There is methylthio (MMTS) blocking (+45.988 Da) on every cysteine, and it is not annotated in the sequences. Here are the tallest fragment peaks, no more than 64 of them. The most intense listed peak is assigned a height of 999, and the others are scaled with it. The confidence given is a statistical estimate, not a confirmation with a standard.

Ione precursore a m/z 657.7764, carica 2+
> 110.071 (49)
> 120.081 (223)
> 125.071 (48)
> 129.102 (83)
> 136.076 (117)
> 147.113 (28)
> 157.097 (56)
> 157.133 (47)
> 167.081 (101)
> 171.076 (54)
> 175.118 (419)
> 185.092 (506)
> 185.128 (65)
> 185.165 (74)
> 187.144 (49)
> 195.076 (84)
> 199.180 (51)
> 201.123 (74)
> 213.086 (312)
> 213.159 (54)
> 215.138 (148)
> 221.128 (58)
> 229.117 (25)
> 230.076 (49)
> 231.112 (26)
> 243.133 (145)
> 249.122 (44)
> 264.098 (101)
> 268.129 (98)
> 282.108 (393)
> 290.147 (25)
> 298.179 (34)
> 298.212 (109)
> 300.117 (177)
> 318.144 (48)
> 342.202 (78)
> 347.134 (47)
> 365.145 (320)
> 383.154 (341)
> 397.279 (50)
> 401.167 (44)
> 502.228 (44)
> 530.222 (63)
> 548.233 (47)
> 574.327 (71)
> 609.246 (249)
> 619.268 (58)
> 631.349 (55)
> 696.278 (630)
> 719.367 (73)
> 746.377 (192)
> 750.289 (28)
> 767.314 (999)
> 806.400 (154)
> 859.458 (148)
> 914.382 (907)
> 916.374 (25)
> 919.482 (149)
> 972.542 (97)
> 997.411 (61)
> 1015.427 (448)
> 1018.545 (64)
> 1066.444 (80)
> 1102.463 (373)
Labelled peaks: 175.118: y(1), 290.147: y(2), 609.246: y(5), 696.278: y(6), 767.314: y(7), 914.382: y(8), 1015.427: y(9), 1102.463: y(10), 213.086: b(2), 300.117: b(3), 401.167: b(4), 548.233: b(5), 619.268: b(6), 750.289: y(7)-NH3, 997.411: y(9)-H2O, 195.076: b(2)-H2O, 282.108: b(3)-H2O, 383.154: b(4)-H2O, 530.222: b(5)-H2O, 185.092: a(2), 201.123: internal LD-CO, 221.128: internal TF-CO, 229.117: internal LD, 231.112: internal TF-H2O, 249.122: internal TF, 120.081: imm(F)
Interpretation: DPSTFASGCLDR, confident
Modifications: only the fixed ones; Molecular formula: C53H83N15O20S2; Calculated mass: 1313.5380 Da; Share of listed intensity explained: 67%; Protein's organism: Saccharomyces cerevisiae; Order not fixed by the main ion series: D1-P2, G8-L10

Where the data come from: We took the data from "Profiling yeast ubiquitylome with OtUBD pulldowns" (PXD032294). The sample was obtained from Saccharomyces cerevisiae. Recorded for this sample: material: whole cell lysate, affinity pulldown eluate; medium: YPD; time: mid-exponential phase. The protease here was trypsin. Instrument | Q Exactive.